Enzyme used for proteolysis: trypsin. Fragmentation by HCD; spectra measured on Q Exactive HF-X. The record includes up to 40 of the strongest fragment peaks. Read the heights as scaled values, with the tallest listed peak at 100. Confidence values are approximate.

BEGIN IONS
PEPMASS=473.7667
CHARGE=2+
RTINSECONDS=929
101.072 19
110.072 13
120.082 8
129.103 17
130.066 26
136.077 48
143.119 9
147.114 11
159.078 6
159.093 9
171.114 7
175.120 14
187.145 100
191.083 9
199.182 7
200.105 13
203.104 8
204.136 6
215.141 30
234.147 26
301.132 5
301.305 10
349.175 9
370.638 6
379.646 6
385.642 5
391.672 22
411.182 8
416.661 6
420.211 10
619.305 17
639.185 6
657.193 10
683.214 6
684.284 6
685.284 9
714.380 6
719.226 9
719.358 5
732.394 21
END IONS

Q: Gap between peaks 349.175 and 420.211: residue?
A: Subtraction gives 71.036, which matches the residue mass of alanine (A) (71.037).

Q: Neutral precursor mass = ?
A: Evaluating 2 × (m/z − 1.00728) gives 945.519 Da.

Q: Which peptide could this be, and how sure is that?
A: TLLAQAN(+0.98)SK - very high, 99%

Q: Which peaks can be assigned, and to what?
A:
y1: 147.114
y2: 234.147
y3: 349.175
y4: 420.211
y6: 619.305
y7: 732.394
b2: 215.141
y1-H2O: 129.103
y7-H2O: 714.380
a2: 187.145
AQ internal: 200.105
Q immonium: 101.072